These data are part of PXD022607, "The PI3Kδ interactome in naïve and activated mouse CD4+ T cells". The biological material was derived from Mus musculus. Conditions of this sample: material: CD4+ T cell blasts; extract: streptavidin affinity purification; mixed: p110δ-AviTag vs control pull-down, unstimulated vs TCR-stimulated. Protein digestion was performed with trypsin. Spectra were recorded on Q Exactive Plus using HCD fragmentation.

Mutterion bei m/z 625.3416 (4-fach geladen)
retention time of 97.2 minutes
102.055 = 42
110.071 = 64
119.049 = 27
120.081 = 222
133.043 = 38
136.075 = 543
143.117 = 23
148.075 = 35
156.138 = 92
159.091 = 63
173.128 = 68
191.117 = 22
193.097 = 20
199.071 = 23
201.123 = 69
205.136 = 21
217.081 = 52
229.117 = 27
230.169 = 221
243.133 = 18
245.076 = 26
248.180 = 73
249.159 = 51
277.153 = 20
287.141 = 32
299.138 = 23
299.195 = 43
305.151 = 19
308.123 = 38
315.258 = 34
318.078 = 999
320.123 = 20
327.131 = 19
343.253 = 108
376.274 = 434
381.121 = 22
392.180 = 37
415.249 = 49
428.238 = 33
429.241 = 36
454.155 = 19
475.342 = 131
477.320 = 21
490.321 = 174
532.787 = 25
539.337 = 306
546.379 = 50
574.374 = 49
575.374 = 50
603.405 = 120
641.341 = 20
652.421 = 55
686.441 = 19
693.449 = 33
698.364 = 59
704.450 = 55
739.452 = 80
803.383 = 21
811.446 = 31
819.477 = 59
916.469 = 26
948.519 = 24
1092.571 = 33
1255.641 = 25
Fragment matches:
102.055  Imm-E
120.081  Imm-F
136.075  Imm-Y
173.128  internal-IS-CO
199.071  internal-TN(deam)-H2O
201.123  internal-IS
217.081  internal-TN(deam)
229.117  internal-LD
230.169  cleaved tag
245.076  internal-N(deam)E
249.159  internal-YL-CO
277.153  internal-YL
299.138  internal-YY-CO
308.123  internal-SGY
315.258  a1
327.131  internal-YY
343.253  b1
376.274  y1
392.180  internal-YLD
490.321  b2
539.337  y2
603.405  b3
652.421  y3
686.441  b4-H2O
704.450  b4
739.452  y4
819.477  b5
948.519  b6
1092.571  b8
1255.641  b9
Peptide: (tmt)-LFLTN(deam)ESGYYLDISLYK(tmt), 0.99
Mods: a TMT 6/10/11-plex tag on the N-terminus, deamidation on N5 and a TMT 6/10/11-plex tag on K17 | Theoretical neutral mass: 2497.3398 Da | Intensity explained: 57% | Protein match: Acetyl-CoA carboxylase 1 (Acaca, Q5SWU9) | Protein's organism: Mus musculus | Measured neutral mass: 2497.337 Da